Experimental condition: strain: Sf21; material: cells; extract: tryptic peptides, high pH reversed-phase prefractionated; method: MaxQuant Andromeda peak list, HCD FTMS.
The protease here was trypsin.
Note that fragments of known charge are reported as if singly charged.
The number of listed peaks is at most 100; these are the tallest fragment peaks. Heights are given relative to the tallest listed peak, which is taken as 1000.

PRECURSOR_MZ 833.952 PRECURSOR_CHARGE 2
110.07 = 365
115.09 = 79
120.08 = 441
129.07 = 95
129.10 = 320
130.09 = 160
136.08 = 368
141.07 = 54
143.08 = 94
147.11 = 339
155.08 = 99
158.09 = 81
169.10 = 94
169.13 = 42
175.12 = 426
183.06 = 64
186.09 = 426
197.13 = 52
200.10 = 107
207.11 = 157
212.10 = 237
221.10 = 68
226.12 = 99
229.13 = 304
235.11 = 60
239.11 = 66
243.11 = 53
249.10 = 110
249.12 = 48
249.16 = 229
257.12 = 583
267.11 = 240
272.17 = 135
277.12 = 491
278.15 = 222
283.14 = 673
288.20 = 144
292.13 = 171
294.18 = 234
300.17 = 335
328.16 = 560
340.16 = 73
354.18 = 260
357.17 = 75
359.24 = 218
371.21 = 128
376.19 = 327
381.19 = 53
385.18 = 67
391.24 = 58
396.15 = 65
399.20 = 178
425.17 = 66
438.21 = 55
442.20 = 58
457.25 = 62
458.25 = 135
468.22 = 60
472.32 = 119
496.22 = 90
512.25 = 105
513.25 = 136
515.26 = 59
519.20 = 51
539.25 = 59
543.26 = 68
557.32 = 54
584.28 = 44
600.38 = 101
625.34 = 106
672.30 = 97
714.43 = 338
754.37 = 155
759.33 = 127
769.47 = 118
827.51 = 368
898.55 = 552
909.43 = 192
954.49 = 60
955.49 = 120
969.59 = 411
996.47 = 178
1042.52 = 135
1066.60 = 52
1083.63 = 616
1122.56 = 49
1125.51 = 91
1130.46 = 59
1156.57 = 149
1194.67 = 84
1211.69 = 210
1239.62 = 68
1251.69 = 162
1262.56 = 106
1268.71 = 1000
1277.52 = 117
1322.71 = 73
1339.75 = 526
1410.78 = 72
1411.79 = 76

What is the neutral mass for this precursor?
From (m/z − 1.00728) × 2 we get 1665.889 Da.

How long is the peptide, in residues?
Residues: 18.

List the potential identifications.
AGGAAAGQNAALNQLALR (very strong, 99%)

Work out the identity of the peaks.
115.09 → AA-CO internal
129.07 → b2
143.08 → AA internal
158.09 → a3
175.12 → y1
186.09 → b3
200.10 → GAA internal
229.13 → a4
239.11 → b4-H2O
243.11 → QN internal
257.12 → b4
288.20 → y2
300.17 → a5
328.16 → b5
359.24 → y3
371.21 → a6
381.19 → b6-H2O
385.18 → QNAA internal
399.20 → b6
438.21 → b7-H2O
472.32 → y4
584.28 → b8
600.38 → y5
714.43 → y6
827.51 → y7
898.55 → y8
969.59 → y9
1066.60 → y10-NH3
1083.63 → y10
1194.67 → y11-NH3
1211.69 → y11
1251.69 → y12-NH3
1268.71 → y12
1322.71 → y13-NH3
1339.75 → y13
1410.78 → y14